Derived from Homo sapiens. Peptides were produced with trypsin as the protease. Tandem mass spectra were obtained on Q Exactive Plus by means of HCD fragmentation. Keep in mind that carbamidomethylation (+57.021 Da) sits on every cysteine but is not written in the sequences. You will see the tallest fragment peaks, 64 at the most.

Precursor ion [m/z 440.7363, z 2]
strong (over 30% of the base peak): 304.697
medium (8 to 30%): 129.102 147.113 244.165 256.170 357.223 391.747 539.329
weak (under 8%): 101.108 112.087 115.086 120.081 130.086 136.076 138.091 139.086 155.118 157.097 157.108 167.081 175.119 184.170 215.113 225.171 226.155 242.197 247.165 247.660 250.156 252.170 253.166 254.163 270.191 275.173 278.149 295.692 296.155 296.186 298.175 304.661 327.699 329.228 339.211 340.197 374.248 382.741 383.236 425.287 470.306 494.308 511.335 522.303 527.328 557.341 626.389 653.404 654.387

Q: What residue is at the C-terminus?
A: Lysine, written K.

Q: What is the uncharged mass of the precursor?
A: The calculation (m/z − 1.00728) × 2 returns 879.458 Da.

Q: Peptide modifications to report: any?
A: Yes. To be listed: phosphorylation on S5.

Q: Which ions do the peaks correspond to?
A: y1 +K at 147.113 | y2 +P at 244.165 | b2 +RL at 270.191 | b3 +S at 357.223 | b4 +L at 470.306 | y1-H2O at 129.102 | y1-NH3 at 130.086 | y2-H2O at 226.155 | y6-H3PO4 at 626.389 | b2-NH3 at 253.166 | b3-H2O at 339.211 | b3-NH3 at 340.197 | b5-H3PO4 at 539.329 | a2 at 242.197 | a3 at 329.228 | p-H3PO4 2+ at 391.747 | immonium K at 101.108 | immonium R-NH3 at 112.087

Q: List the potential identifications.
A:
* RLSLS[+79.9663]PK - 95%

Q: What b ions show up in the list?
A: b2, b3 and b4.

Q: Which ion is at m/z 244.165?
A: It is y2 at m/z 244.165: the last 2 residues (PK), charge 1+.

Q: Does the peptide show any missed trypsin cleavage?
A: 1, after R1.

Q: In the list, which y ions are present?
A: y1 and y2.